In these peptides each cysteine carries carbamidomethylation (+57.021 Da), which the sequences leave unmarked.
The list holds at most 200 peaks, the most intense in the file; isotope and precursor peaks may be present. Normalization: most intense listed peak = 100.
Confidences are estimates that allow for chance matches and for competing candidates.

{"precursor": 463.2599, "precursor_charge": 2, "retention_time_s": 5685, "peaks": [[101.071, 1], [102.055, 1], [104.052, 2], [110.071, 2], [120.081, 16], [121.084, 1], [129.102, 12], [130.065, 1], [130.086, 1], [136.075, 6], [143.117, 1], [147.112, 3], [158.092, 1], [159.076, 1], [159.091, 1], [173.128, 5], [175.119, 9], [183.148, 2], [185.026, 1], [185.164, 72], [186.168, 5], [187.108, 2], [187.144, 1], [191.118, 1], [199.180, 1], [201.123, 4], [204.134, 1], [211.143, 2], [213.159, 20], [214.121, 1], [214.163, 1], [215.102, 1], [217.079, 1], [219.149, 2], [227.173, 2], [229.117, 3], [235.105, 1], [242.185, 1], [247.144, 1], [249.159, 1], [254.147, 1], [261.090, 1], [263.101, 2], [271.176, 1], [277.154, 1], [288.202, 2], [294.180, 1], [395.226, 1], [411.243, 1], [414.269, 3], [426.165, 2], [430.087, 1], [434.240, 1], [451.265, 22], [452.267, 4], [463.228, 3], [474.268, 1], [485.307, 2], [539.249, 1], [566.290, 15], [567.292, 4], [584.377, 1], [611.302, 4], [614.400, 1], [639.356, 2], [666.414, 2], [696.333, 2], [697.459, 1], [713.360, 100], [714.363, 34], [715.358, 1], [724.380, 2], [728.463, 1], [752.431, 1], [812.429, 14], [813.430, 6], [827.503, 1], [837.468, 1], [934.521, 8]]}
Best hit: LVFDYLR (0.99)
Mods: none | Calculated monoisotopic mass: 924.5069 Da | Mass error: -1.8 ppm | Matched intensity: 79% | Bonds covered: 6 of 6 | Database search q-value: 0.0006 | Order not shown by the fragments: none
Explained peaks:
| m/z | ion |
|---|---|
| 713.360 | y5 |
| 185.164 | a2 |
| 714.363 | y5 M+1 |
| 451.265 | y3 |
| 213.159 | b2 |
| 120.081 | immonium F |
| 566.290 | y4 |
| 812.429 | y6 |
| 175.119 | y1 |
| 813.430 | y6 M+1 |
| 136.075 | immonium Y |
| 186.168 | a2 M+1 |
| 452.267 | y3 M+1 |
| 567.292 | y4 M+1 |
| 696.333 | y5-NH3 |
| 263.101 | int(FD) |
| 288.202 | y2 |
| 426.165 | int(FDY) |
| 219.149 | int(VF-CO) |
| 214.163 | b2 M+1 |
| 271.176 | y2-NH3 |
| 235.105 | int(FD-CO) |
| 121.084 | immonium F M+1 |
| 277.154 | int(YL) |
| 249.159 | int(YL-CO) |
| 539.249 | int(FDYL) |
| 434.240 | y3-NH3 |
| 158.092 | y1-NH3 |
| 247.144 | int(VF) |
Looks chimeric with: VDLKPLISETFK [z=3] - y1 147.112, b2 215.102, y2 294.180, y3 395.226, y5 611.302, b6 666.414, y7 837.468, y8 934.521

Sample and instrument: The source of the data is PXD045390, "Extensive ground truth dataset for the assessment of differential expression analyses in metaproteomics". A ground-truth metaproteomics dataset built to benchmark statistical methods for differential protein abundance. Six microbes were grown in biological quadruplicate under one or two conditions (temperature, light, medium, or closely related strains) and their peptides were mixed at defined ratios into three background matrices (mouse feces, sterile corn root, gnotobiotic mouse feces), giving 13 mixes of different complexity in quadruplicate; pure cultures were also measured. The protease used was trypsin. Spectra from Orbitrap Exploris 480, fragmentation method HCD.